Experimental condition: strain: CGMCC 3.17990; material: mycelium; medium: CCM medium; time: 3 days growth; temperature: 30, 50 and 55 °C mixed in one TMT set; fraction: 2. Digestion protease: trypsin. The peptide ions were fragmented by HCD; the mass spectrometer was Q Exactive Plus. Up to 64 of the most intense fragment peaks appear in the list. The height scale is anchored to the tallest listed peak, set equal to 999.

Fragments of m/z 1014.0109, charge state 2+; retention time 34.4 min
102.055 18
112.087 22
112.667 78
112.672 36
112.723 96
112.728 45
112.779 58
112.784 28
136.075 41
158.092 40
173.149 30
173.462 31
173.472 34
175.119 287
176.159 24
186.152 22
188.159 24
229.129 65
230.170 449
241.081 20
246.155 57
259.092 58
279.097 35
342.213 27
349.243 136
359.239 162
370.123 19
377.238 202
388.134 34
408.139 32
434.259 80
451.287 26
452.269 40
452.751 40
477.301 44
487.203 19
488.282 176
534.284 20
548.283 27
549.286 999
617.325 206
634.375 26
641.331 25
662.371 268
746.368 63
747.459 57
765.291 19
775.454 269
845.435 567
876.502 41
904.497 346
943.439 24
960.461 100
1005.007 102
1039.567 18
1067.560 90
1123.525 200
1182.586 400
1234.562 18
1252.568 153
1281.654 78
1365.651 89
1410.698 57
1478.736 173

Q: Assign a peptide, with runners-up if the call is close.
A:
#1 (+229.16)-FGDLLEYDVEEEIAR (prob. 0.99)

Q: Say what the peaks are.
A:
| m/z | ion |
|---|---|
| 102.055 | imm. E |
| 112.087 | imm. R-NH3 |
| 136.075 | imm. Y |
| 158.092 | y1-NH3 |
| 175.119 | y1 |
| 229.129 | y2-NH3 |
| 230.170 | tag ion |
| 241.081 | internal EE-H2O |
| 246.155 | y2 |
| 259.092 | internal EE |
| 279.097 | internal YD |
| 342.213 | y3-NH3 |
| 349.243 | a1 |
| 359.239 | y3 |
| 370.123 | internal EEE-H2O |
| 377.238 | b1 |
| 388.134 | internal EEE |
| 408.139 | internal EYD |
| 434.259 | b2 |
| 487.203 | internal VEEE |
| 488.282 | y4 |
| 549.286 | b3 |
| 617.325 | y5 |
| 634.375 | a4 |
| 662.371 | b4 |
| 746.368 | y6 |
| 747.459 | a5 |
| 775.454 | b5 |
| 845.435 | y7 |
| 876.502 | a6 |
| 904.497 | b6 |
| 943.439 | y8-NH3 |
| 960.461 | y8 |
| 1005.007 | p-H2O²⁺ |
| 1039.567 | a7 |
| 1067.560 | b7 |
| 1123.525 | y9 |
| 1182.586 | b8 |
| 1234.562 | y10-H2O |
| 1252.568 | y10 |
| 1281.654 | b9 |
| 1365.651 | y11 |
| 1410.698 | b10 |
| 1478.736 | y12 |

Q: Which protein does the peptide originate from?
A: Adenylosuccinate synthetase (CTHT_0026290, G0S6I0, Chaetomium thermophilum), residues 172 to 186.